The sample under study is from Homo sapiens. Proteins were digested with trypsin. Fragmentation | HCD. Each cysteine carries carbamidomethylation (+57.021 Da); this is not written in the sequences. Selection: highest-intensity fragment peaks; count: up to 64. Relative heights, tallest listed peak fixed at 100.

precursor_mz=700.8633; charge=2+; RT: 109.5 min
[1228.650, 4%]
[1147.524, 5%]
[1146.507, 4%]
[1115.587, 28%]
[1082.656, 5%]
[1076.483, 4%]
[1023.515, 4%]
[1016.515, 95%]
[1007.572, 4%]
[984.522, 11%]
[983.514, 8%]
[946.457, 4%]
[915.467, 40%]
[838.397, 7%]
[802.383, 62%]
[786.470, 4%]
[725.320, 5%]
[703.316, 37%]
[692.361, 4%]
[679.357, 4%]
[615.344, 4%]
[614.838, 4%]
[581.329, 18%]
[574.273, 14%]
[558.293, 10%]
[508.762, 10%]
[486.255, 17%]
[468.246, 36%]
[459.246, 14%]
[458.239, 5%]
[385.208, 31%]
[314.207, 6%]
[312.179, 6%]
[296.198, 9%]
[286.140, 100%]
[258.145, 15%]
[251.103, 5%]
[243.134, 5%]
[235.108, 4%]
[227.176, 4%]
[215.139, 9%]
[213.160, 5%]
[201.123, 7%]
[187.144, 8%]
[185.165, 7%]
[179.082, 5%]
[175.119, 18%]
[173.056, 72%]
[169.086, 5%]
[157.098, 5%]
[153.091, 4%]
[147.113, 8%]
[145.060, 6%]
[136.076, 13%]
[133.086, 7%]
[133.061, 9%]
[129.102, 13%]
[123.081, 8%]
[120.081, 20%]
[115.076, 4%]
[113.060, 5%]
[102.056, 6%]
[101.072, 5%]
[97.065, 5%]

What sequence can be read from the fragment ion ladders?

With m/z 700.8633 and charge 2+, the precursor has a neutral mass of 1399.712 Da.

With water plus a proton (19.018) as the starting point, the y ladder from the C-terminus reads:
y1 175.119: +156.101 = R
y2 312.179: +137.060 = H
y3 459.246: +147.067 = F
y4 574.273: +115.027 = D
y5 703.316: +129.043 = E
y6 802.383: +99.067 = V
y7 915.467: +113.084 = L/I
y8 1016.515: +101.048 = T
y9 1115.587: +99.072 = V
Going from the last y ion to the whole peptide (MH+): 285.13 = a mass that would fit E + R, or V + W

b series, N-terminal end first, starting from the mass of a proton (1.007):
b? 173.056: +172.049 = a mass that would fit D + G
b? 286.140: +113.084 = L/I
b? 385.208: +99.068 = V
b? 486.255: +101.047 = T

Partial sequence: {172.049}LVTLVEDFHR. Leu and Ile weigh the same, so both are written L.

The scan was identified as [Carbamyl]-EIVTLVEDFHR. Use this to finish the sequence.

[Carbamyl]-E weighs 172.048, for the gap of 172.049.
Calculated mass 1399.710 Da; observed 1399.712 Da.

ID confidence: near certain
Annotation:
y1: 175.119
y2: 312.179
y3: 459.246
y4: 574.273
y5: 703.316
y6: 802.383
y7: 915.467
y7++: 458.239
y8: 1016.515
y8++: 508.762
y9: 1115.587
y9++: 558.293
y10++: 614.838
b1: 173.056
b2: 286.140
b3: 385.208
b4: 486.255
b4-H2O: 468.246
b5-H2O: 581.329
a1: 145.060
a2: 258.145
internal IV-CO: 185.165
internal TL-CO: 187.144
internal VT: 201.123
internal IV: 213.160
internal TL: 215.139
internal IVT-H2O: 296.198
internal IVT: 314.207
immonium E: 102.056
immonium F: 120.081
y10++ isotope: 615.344